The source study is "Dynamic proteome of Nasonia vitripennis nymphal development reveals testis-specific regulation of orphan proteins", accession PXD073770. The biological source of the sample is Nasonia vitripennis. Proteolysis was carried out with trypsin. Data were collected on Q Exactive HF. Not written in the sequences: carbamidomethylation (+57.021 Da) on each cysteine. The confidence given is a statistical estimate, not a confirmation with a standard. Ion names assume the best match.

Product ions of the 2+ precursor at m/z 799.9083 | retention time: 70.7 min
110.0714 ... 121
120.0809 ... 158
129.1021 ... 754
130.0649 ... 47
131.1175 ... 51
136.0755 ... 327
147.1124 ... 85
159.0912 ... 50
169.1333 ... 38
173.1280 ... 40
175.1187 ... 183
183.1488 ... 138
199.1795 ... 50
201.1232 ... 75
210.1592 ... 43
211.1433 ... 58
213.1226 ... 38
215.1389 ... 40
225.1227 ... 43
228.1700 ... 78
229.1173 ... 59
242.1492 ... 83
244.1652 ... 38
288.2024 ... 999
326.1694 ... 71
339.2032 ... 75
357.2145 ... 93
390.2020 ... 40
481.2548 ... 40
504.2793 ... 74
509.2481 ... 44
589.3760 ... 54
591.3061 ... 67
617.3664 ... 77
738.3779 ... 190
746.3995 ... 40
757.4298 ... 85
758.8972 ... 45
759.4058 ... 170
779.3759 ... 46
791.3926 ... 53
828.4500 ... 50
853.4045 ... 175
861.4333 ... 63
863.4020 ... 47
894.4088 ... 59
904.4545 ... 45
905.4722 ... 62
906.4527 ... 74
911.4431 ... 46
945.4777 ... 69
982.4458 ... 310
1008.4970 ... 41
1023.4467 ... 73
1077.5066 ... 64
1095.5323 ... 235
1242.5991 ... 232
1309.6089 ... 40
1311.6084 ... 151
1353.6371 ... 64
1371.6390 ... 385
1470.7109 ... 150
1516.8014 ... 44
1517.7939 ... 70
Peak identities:
  175.12 y1
  288.20 y2
  591.31 y5
  738.38 y6
  853.40 y7
  982.45 y8
  1242.60 y10
  1371.64 y11
  1470.71 y12
  228.17 b2
  357.21 b3
  504.28 b4
  617.37 b5
  746.40 b6
  861.43 b7
  1008.50 b8
  1095.53 b9
  1311.61 b11
  1353.64 y11-H2O
  210.16 b2-H2O
  211.14 b2-NH3
  339.20 b3-H2O
  791.39 prec-NH3^2
  201.12 VE-CO internal
  229.12 VE internal
  390.20 EFL internal
  120.08 immonium F
Proposed sequence: KVEFLEDFSTDIR (0.99)
Calculated mass: 1597.7988 Da
Share of listed intensity explained: 56%
Order not fixed by the main ion series: T10-D11